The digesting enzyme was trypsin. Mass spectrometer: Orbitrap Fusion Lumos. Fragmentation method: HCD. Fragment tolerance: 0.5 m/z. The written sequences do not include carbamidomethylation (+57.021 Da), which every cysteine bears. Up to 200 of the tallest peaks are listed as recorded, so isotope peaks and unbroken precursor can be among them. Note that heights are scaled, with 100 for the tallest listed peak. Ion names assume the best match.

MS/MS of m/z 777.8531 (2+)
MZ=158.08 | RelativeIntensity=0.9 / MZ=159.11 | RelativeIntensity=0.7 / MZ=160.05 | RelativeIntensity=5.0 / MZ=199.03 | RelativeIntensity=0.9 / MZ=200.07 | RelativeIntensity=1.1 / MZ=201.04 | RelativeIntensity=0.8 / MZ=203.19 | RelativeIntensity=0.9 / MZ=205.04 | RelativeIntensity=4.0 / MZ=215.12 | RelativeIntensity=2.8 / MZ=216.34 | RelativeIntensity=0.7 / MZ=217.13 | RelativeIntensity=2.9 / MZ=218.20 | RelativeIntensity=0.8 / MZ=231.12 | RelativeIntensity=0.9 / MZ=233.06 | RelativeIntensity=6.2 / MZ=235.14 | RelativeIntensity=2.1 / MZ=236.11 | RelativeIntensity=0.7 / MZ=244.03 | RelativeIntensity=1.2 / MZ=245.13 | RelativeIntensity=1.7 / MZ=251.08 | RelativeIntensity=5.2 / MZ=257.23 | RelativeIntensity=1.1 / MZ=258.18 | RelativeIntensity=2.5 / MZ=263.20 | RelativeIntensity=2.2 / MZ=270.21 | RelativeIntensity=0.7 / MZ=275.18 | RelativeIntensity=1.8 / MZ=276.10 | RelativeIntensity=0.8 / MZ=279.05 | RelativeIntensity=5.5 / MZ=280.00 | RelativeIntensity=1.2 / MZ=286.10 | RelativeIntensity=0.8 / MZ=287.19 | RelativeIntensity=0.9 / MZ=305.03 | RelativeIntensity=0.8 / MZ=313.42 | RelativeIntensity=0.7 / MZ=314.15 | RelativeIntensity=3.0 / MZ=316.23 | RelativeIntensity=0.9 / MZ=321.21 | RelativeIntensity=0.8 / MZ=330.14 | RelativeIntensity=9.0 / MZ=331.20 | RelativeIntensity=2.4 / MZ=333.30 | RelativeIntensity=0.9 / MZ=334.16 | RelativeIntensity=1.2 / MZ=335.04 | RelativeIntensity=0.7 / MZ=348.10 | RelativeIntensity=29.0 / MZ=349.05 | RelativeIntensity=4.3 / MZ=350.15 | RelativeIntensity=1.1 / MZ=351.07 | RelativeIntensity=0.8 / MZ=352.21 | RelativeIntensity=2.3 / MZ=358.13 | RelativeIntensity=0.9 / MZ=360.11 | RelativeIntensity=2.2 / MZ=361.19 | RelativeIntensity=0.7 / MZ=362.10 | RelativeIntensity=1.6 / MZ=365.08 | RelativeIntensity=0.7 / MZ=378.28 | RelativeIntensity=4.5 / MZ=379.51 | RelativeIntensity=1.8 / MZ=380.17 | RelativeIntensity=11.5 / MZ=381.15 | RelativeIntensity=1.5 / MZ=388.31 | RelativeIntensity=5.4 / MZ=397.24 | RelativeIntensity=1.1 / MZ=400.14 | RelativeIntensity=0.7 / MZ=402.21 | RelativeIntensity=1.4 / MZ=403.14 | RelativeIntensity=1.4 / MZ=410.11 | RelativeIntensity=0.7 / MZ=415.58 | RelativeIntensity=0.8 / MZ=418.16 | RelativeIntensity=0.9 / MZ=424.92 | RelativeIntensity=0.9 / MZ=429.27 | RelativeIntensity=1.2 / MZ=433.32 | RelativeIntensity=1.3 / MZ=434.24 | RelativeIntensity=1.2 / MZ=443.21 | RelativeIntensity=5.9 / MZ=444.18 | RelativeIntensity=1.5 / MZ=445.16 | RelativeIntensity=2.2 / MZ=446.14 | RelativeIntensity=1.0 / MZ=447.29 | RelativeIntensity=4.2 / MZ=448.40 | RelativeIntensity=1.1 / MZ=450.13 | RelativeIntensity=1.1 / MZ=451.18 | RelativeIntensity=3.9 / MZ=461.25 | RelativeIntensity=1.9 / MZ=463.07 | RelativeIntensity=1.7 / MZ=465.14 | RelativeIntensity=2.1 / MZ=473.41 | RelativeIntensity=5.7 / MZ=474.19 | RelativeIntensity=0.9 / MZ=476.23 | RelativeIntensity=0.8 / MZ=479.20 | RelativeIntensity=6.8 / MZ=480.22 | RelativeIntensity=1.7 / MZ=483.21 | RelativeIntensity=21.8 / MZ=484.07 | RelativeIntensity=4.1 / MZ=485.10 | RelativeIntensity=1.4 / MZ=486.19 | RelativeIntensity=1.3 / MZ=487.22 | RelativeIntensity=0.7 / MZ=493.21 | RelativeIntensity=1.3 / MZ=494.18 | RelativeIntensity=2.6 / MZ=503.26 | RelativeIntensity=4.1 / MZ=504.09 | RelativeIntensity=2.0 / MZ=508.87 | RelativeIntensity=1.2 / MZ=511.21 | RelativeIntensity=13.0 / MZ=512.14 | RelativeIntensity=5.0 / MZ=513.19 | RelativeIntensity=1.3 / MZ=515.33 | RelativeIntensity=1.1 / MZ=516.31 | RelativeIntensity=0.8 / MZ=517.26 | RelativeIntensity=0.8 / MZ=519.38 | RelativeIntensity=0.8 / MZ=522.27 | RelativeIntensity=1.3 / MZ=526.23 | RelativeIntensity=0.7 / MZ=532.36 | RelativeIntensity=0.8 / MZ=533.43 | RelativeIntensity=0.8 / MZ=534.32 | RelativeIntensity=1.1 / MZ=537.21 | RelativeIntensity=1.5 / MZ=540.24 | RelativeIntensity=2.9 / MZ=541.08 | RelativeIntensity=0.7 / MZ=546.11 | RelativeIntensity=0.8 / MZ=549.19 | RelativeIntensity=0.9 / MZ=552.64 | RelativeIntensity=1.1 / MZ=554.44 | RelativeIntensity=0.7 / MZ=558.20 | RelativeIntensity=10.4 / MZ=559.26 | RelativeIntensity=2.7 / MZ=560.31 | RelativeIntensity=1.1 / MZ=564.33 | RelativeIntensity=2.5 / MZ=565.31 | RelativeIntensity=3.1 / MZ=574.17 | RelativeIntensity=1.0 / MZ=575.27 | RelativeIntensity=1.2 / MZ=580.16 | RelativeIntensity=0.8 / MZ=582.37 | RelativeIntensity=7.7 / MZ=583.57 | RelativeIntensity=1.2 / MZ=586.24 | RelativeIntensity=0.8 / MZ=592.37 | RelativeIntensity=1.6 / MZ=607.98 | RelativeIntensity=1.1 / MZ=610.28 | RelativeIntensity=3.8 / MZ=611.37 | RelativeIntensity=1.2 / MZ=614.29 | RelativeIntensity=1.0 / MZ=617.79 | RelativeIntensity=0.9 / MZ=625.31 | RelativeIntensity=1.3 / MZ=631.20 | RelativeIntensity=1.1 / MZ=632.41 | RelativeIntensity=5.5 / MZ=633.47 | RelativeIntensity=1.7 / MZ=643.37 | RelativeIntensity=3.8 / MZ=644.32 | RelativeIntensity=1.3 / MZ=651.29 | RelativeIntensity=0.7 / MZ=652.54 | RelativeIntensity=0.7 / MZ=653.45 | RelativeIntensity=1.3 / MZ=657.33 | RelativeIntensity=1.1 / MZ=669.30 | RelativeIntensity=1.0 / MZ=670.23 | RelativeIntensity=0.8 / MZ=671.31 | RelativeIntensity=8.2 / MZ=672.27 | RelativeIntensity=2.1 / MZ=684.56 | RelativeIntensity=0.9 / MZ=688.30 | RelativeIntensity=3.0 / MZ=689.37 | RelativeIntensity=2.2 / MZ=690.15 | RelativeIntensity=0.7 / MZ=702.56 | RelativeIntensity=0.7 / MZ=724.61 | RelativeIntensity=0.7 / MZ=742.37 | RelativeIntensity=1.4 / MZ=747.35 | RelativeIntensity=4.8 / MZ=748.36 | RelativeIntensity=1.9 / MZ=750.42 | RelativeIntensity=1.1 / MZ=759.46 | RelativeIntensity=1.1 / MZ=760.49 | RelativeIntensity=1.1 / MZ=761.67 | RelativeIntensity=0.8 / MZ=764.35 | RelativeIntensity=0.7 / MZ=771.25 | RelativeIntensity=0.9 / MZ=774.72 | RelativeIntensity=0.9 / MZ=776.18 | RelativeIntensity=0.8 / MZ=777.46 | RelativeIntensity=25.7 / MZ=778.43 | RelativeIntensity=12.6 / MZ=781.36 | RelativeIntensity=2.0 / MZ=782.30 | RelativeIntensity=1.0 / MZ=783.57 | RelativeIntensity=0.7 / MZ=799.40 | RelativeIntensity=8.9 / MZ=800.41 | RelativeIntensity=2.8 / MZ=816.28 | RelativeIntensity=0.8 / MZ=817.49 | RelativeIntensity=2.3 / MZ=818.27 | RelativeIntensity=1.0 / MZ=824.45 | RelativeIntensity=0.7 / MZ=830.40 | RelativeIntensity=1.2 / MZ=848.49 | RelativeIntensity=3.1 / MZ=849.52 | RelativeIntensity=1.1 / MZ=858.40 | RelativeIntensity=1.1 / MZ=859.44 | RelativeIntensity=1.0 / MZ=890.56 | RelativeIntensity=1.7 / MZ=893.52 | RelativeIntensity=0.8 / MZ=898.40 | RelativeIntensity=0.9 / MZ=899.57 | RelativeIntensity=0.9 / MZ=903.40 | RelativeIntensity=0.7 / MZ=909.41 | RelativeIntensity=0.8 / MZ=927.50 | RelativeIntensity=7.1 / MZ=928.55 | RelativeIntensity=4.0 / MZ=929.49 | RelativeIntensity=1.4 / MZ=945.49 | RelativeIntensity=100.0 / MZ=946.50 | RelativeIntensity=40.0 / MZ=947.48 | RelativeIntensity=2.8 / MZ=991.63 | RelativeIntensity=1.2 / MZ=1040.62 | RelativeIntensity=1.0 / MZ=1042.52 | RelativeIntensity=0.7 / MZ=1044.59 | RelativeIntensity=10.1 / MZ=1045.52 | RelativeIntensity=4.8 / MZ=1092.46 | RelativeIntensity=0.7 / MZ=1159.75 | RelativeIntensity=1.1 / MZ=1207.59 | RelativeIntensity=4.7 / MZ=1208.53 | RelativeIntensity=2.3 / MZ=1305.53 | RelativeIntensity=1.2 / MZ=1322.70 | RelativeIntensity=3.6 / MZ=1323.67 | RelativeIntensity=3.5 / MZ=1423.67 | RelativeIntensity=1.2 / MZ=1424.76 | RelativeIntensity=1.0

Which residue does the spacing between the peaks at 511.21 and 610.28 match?
The separation is 99.07, consistent with valine (V) at residue mass 99.07.

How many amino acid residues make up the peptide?
It contains 13 residues.

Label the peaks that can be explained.
388.31	y3 +LQK
503.26	y4 +D
632.41	y5 +E
747.35	y6 +D
848.49	y7 +T
945.49	y8 +P
473.41	y8²⁺
1044.59	y9 +V
1207.59	y10 +Y
1322.70	y11 +D
233.06	b2 +MT
348.10	b3 +D
511.21	b4 +Y
610.28	b5 +V
258.18	y2-NH3
927.50	y8-H2O
215.12	b2-H2O
330.14	b3-H2O
205.04	a2
483.21	a4
582.37	a5
512.14	b4 isotope
611.37	b5 isotope
633.47	y5 isotope
748.36	y6 isotope
849.52	y7 isotope
946.50	y8 isotope
1045.52	y9 isotope
1208.53	y10 isotope
1323.67	y11 isotope

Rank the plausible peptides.
MTDYVPTDEDLQK - 0.99

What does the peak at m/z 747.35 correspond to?
That peak, m/z 747.35, is y6: the last 6 residues (DEDLQK), charge 1+.

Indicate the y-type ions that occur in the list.
y3, y4, y5, y6, y7, y8, y9, y10 and y11.